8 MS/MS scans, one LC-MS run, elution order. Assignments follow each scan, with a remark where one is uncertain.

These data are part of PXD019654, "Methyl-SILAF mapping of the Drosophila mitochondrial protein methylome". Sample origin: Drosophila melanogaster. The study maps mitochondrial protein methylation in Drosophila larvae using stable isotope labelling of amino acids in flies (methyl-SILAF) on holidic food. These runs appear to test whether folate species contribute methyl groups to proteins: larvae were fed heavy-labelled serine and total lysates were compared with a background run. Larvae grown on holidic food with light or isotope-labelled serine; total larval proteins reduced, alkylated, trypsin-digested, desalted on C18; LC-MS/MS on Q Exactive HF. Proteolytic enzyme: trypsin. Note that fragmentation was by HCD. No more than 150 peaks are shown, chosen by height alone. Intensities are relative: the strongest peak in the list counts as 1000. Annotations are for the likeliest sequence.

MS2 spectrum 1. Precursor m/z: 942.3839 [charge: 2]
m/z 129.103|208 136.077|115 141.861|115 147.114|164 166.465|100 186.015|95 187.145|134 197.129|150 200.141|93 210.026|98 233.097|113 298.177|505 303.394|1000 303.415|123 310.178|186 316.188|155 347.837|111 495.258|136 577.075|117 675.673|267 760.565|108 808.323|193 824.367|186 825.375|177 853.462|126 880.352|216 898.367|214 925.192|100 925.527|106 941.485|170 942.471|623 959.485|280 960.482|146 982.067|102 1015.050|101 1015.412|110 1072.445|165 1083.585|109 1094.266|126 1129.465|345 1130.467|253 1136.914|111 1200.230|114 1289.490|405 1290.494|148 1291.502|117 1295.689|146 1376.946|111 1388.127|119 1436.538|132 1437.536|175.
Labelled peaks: y1 +K = 147.114 | y2 +Y = 310.178 | y4 +NA = 495.258 | y9 = 1072.445 | y10 +G = 1129.465 | y11 +C[Carbamidomethyl] = 1289.490 | y12 +M[Oxidation] = 1436.538 | b3 +ITT = 316.188 | y1-H2O = 129.103 | b2-H2O = 197.129 | b3-H2O = 298.177 | a2 = 187.145 | imm(Y) = 136.077 | y10 M+1 = 1130.467 | y11 M+1 = 1290.494 | y11 M+2 = 1291.502 | y12 M+1 = 1437.536
Likeliest peptide: ITTMM[Oxidation]C[Carbamidomethyl]GSC[Carbamidomethyl]SNENAYK selected as M+1 0.98

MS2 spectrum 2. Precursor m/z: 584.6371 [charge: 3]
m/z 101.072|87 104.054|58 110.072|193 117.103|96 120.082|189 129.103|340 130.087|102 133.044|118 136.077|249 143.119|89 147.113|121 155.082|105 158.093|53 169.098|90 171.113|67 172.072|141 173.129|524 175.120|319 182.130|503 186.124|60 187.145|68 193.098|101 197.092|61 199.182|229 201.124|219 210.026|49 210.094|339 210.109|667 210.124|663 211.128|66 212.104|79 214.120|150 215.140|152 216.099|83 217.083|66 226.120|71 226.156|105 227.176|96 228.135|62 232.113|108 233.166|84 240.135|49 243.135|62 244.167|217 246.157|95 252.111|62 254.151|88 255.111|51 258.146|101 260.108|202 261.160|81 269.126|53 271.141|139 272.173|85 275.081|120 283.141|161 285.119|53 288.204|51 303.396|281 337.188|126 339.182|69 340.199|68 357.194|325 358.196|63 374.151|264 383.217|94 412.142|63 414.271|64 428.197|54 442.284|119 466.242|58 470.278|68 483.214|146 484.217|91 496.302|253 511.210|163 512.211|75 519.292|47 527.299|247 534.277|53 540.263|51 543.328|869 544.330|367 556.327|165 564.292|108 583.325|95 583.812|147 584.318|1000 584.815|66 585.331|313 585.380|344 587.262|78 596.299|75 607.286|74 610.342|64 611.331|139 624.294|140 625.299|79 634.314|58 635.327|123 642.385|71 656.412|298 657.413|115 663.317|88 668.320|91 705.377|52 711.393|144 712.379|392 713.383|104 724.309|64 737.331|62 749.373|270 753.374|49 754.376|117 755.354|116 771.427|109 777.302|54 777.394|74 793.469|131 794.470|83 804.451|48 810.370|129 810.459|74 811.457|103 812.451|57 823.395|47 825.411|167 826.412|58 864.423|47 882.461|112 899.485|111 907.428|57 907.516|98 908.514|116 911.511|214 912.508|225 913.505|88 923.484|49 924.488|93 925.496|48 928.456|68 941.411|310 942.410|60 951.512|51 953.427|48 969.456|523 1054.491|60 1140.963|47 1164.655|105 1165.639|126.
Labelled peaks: y1 +R = 175.120 | y2 +A = 246.157 | y3 +H = 383.217 | y4 +L = 496.302 | y5 +N[Deamidated] = 611.331 | y6 +T = 712.379 | y11 = 1165.639 | b2 +VN = 214.120 | b3 +C[Carbamidomethyl] = 374.151 | b5 +VN = 587.262 | y1-NH3 = 158.093 | b2-NH3 = 197.092 | b7-NH3 = 724.309 | a2 = 186.124 | imm(H) = 110.072 | imm(C(cam)) = 133.044 | y6 M+1 = 713.383
Likeliest peptide: VNC[Carbamidomethyl]VNPGVTVTN[Deamidated]LHAR 0.75; alternatively VNC[Carbamidomethyl]VN[Deamidated]PGVTVTNLHAR 0.10

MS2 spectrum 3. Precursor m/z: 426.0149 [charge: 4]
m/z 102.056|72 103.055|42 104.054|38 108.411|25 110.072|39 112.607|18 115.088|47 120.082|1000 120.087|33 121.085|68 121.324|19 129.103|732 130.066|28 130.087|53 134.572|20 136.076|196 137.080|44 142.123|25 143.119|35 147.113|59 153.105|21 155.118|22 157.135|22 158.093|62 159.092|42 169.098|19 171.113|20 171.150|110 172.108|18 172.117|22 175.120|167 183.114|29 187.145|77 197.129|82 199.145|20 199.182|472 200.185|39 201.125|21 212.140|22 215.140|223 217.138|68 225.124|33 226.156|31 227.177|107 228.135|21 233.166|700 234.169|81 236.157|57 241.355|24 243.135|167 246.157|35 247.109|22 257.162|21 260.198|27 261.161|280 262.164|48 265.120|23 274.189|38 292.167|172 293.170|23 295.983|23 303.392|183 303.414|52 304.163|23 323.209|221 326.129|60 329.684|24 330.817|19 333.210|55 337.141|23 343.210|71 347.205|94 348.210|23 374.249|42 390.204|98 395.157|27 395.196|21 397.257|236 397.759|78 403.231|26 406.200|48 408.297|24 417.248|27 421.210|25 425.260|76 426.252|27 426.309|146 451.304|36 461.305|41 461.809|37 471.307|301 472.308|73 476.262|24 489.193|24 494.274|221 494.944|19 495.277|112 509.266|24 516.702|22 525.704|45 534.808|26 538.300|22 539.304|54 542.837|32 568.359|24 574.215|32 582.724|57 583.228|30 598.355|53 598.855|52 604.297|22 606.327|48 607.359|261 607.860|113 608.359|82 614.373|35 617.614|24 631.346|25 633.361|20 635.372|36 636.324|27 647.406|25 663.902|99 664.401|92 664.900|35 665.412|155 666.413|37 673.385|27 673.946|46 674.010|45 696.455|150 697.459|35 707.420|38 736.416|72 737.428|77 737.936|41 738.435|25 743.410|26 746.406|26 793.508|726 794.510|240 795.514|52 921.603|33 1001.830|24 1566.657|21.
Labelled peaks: y1 +K = 147.113 | y4 +PAR = 471.307 | y4 2+ = 236.157 | y6 +PK = 696.455 | y7 +P = 793.508 | y7 2+ = 397.257 | y8 +K = 921.603 | y8 2+ = 461.305 | y9 2+ +Y = 542.837 | y10 2+ +E = 607.359 | b2 +II = 227.177 | b3 +F = 374.249 | b11 2+ = 663.902 | y1-H2O = 129.103 | y1-NH3 = 130.087 | a2 = 199.182 | int PA = 169.098 | int LE-CO = 215.140 | int LE-H2O = 225.124 | int KP = 226.156 | int IF-CO = 233.166 | int LE = 243.135 | int IF = 261.161 | int YK = 292.167 | int KPP = 323.209 | int FLE = 390.204 | int LEY = 406.200 | int EYK = 421.210 | int KPPK = 451.304 | int PPKPAR = 647.406 | imm(E) = 102.056 | imm(F) = 120.082 | imm(Y) = 136.076 | imm(F) M+1 = 121.085 | imm(Y) M+1 = 137.080 | a2 M+1 = 200.185 | int IF-CO M+1 = 234.169 | int IF M+1 = 262.164 | int YK M+1 = 293.170 | y7 2+ M+1 = 397.759 | y8 2+ M+1 = 461.809 | y4 M+1 = 472.308 | y10 2+ M+1 = 607.860 | y10 2+ M+2 = 608.359 | b11 2+ M+1 = 664.401 | b11 2+ M+2 = 664.900 | y6 M+1 = 697.459 | y7 M+1 = 794.510 | y7 M+2 = 795.514
Likeliest peptide: IIFLEYKPPKPARK selected as M+1 0.99

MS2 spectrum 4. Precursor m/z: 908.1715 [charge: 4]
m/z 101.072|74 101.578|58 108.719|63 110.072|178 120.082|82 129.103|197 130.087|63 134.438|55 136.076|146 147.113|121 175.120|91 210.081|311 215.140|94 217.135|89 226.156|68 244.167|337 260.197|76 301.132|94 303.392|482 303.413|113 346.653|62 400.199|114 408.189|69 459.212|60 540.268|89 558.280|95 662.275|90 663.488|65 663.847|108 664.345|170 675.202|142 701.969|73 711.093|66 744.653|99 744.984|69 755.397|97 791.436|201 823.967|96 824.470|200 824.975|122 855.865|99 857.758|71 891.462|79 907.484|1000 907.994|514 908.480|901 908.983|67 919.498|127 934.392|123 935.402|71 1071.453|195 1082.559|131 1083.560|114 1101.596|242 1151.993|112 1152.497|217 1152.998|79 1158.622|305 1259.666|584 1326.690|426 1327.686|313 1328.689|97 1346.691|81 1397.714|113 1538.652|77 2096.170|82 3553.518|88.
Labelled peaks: y1 +K = 147.113 | y2 +I = 260.197 | y7 = 791.436 | y8 +Q = 919.498 | y9 +Y = 1082.559 | y11 +PF = 1326.690 | y11 2+ = 663.847 | y12 +A = 1397.714 | b7 = 934.392 | b8 +H = 1071.453 | b10 2+ +HD = 662.275 | b18 3+ = 701.969 | b19 3+ +Q = 744.653 | b20 2+ +A = 1151.993 | y1-H2O = 129.103 | y1-NH3 = 130.087 | imm(Q) = 101.072 | imm(H) = 110.072 | imm(F) = 120.082 | imm(Y) = 136.076 | y11 2+ M+1 = 664.345 | b19 3+ M+1 = 744.984 | b7 M+1 = 935.402 | y9 M+1 = 1083.560 | b20 2+ M+1 = 1152.497 | b20 2+ M+2 = 1152.998 | y11 M+1 = 1327.686 | y11 M+2 = 1328.689
Likeliest peptide: FRDEEQEHHDTGIDHGAEQAPFYQAMTEVIK selected as M+1 0.90

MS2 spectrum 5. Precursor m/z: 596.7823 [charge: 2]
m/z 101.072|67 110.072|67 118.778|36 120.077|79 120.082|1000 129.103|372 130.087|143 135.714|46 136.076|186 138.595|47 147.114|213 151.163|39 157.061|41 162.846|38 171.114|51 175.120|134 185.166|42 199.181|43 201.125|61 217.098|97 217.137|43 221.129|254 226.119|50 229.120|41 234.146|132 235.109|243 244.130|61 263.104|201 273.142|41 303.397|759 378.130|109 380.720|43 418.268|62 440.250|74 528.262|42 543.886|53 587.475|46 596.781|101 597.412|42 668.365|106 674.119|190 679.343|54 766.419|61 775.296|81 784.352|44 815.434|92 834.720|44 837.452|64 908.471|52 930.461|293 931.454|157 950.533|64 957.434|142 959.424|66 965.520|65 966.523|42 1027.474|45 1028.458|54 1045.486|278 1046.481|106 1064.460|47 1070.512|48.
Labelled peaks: y1 +K = 147.114 | y2 +S = 234.146 | y4 +LA = 418.268 | y6 +LD[Cation:Na] = 668.365 | y7 +F = 815.434 | y8 +D = 930.461 | y9 +D = 1045.486 | b2 +FD = 263.104 | b3 +D = 378.130 | b6 +FLD[Cation:Na] = 775.296 | b8 +LA = 959.424 | y1-H2O = 129.103 | y1-NH3 = 130.087 | y9-H2O = 1027.474 | y9-NH3 = 1028.458 | a2 = 235.109 | precursor 2+ = 596.781 | imm(F) = 120.082 | y9 M+1 = 1046.481
Likeliest peptide: FDDFLDLASK plus a sodium ion in place of a proton (+21.982 Da), site not determined 0.90

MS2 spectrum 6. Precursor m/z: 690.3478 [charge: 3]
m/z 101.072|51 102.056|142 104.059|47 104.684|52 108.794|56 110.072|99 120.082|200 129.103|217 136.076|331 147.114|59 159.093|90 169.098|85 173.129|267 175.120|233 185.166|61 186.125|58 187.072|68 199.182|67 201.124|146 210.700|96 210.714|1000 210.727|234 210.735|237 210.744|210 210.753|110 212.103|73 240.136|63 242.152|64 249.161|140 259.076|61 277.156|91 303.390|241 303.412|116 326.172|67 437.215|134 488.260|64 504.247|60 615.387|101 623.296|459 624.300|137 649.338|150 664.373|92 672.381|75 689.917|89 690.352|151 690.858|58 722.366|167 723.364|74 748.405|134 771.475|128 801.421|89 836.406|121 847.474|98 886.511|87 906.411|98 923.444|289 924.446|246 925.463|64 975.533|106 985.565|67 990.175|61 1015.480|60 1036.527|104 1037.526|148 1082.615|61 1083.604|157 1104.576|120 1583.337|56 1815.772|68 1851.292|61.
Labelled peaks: y1 +R = 175.120 | y3 +FD = 437.215 | y4 +W = 623.296 | y5 +V = 722.366 | y6 +N = 836.406 | y7 +S = 923.444 | y8 +L = 1036.527 | y7-NH3 = 906.411 | b2-NH3 = 240.136 | b4-NH3 = 504.247 | b9-NH3 = 1015.480 | a1 = 101.072 | int PLD = 326.172 | imm(E) = 102.056 | imm(F) = 120.082 | imm(Y) = 136.076 | imm(W) = 159.093 | y4 M+1 = 624.300 | y5 M+1 = 723.364 | y7 M+1 = 924.446 | y8 M+1 = 1037.526
Likeliest peptide: QKYTPLDGELSNVWFDR selected as M+1 0.90

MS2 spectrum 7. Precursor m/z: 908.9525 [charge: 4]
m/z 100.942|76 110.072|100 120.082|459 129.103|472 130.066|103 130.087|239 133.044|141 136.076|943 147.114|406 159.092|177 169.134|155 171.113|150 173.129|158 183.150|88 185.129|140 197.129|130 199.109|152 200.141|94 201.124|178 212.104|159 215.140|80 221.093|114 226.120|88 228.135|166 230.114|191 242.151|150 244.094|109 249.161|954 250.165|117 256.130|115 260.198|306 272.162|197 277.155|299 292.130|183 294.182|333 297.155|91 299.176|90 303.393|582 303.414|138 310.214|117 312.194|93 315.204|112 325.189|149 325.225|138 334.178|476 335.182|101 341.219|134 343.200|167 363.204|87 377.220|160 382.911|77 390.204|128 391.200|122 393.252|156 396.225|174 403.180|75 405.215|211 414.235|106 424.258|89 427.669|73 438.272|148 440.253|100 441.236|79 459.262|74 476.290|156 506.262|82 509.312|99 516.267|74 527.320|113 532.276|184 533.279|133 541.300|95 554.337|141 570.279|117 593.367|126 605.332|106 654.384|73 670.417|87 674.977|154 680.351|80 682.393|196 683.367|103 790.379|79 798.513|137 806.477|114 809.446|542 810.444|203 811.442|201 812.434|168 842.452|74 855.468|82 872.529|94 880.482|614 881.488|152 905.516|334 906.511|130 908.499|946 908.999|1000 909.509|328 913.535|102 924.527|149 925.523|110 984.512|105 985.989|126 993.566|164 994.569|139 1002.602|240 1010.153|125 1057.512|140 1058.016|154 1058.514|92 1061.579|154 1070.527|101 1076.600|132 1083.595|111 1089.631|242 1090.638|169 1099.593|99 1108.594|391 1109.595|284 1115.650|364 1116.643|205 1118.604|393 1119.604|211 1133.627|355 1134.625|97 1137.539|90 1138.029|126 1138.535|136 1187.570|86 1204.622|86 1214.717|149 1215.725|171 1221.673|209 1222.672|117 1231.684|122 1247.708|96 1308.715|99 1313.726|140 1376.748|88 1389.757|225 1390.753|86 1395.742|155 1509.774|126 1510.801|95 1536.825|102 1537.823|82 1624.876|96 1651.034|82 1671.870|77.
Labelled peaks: y1 +K = 147.114 | y2 +L = 260.198 | y4 +FF = 554.337 | y6 +GA = 682.393 | y8 +LE = 924.527 | y9 +H = 1061.579 | y10 +G = 1118.604 | y11 +I = 1231.684 | y13 +GT = 1389.757 | y14 +F = 1536.825 | y15 2+ +S = 812.434 | y19 2+ = 1057.512 | y20 2+ +C[Carbamidomethyl] = 1137.539 | b2 +LY = 277.155 | b3 +G = 334.178 | b4 +A = 405.215 | b6 +VT = 605.332 | y1-H2O = 129.103 | y1-NH3 = 130.087 | a2 = 249.161 | a4 = 377.220 | int GAV = 228.135 | int AVT = 272.162 | int YGA = 292.130 | int PVK = 325.225 | int VKD = 343.200 | int YGAV = 391.200 | int PVKD = 440.253 | imm(H) = 110.072 | imm(F) = 120.082 | imm(C(cam)) = 133.044 | imm(Y) = 136.076 | imm(W) = 159.092 | a2 M+1 = 250.165 | b3 M+1 = 335.182 | y8 M+1 = 925.523 | y19 2+ M+1 = 1058.016 | y19 2+ M+2 = 1058.514 | y10 M+1 = 1119.604 | y13 M+1 = 1390.753 | y14 M+1 = 1537.823
Likeliest peptide: LYGAVTPVKDQSVC[Carbamidomethyl]GSC[Carbamidomethyl]WSFGTIGHLEGAFFLK selected as M+1 0.95

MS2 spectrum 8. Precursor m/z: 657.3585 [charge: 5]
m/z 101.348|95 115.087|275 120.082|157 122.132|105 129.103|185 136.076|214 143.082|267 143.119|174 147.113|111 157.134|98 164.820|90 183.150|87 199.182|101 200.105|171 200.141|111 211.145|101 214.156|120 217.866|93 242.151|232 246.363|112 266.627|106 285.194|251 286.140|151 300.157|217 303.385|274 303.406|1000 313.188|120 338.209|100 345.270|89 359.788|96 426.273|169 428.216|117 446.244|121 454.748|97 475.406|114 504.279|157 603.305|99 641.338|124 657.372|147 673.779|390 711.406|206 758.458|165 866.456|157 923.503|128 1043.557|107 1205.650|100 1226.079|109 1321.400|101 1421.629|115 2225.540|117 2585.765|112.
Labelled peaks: y1 +K = 147.113 | y5 = 504.279 | y6 +H = 641.338 | y8 2+ +HL = 446.244 | y15 2+ = 866.456 | y18 2+ +QLL = 1043.557 | b2 +AA = 143.082 | b3 +G = 200.105 | b4 +I = 313.188 | b5 +L = 426.273 | b8 +ADV = 711.406 | y1-H2O = 129.103 | y21-H2O 2+ = 1205.650 | a2 = 115.087 | a4 = 285.194 | int AGI = 242.151 | int ADV = 286.140 | int LAD = 300.157 | imm(Y) = 136.076
Likeliest peptide: AAGILADVAADNIQLLADLYHLQHLHGNVSK selected as M+2 0.85; alternatively AAGILADVAADN[Deamidated]IQLLADLYHLQHLHGNVSK selected as M+1 0.05